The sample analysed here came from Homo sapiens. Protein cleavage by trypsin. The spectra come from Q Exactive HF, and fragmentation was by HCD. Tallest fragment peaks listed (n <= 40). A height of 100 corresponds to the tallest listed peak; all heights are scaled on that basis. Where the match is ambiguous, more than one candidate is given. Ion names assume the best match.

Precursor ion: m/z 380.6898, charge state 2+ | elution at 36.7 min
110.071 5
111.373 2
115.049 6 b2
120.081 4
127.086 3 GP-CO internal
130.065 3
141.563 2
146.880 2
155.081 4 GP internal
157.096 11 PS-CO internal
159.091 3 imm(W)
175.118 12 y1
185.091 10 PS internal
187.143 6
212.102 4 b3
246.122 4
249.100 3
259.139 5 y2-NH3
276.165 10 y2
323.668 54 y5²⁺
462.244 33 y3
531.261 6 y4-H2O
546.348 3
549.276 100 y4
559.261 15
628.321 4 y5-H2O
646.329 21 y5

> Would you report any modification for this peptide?
No, none to report.

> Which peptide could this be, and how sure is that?
GGPSWTR, 99%

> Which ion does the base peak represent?
mz=549.276; ion=y4; description=the last 4 residues (SWTR), charge 1+

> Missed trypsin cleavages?
No, none.

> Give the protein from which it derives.
Nucleoside diphosphate kinase, mitochondrial (NME4, O00746), residues 31 to 37.